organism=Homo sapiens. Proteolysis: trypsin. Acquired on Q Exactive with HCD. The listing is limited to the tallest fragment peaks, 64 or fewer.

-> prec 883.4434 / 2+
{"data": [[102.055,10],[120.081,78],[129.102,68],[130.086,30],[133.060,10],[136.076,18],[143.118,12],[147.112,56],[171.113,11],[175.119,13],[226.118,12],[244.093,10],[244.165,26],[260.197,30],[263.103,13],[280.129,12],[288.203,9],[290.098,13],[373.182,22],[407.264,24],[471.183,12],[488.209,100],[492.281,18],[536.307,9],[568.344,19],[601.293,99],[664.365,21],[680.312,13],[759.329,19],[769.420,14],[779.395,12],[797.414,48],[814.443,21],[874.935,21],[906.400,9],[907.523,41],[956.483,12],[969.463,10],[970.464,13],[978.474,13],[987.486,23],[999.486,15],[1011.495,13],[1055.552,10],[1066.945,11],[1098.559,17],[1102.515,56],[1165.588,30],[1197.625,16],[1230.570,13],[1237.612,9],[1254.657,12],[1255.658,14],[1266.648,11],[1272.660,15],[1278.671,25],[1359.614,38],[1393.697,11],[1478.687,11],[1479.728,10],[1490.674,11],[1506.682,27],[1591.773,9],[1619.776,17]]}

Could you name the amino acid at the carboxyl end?
K (lysine).

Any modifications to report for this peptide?
Yes, the peptide bears oxidation to kynurenine on W8.

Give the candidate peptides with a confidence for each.
RTDDIPVW[+3.9949]DQEFLK
Posterior probability: 90%

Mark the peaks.
102.055 → Imm-E
120.081 → Imm-F
129.102 → y(1)-H2O
130.086 → y(1)-NH3
147.112 → y(1)
244.093 → internal-DQ
260.197 → y(2)
373.182 → b(3)
407.264 → y(3)
471.183 → b(4)-NH3
488.209 → b(4)
536.307 → y(4)
601.293 → b(5)
664.365 → y(5)
680.312 → b(11)(2+)
759.329 → internal-PVW[+3.9949]DQE
769.420 → a(7)
779.395 → y(6)
797.414 → b(7)
874.935 → precursor-NH3(2+)
969.463 → y(7)
970.464 → b(8)-NH3
987.486 → b(8)
1102.515 → b(9)
1165.588 → y(9)
1230.570 → b(10)
1278.671 → y(10)
1359.614 → b(11)
1393.697 → y(11)
1478.687 → a(12)
1506.682 → b(12)
1591.773 → y(13)-H2O
1619.776 → b(13)

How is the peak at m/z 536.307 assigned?
Ion: y(4). m/z: 536.307. Corresponds to the last 4 residues (EFLK), charge 1+.

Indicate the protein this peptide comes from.
S-phase kinase-associated protein 1 (SKP1, P63208), residues 81 to 94.

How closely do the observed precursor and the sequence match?
The calculated m/z equals 883.4414; accordingly, the error equals +2.3 ppm.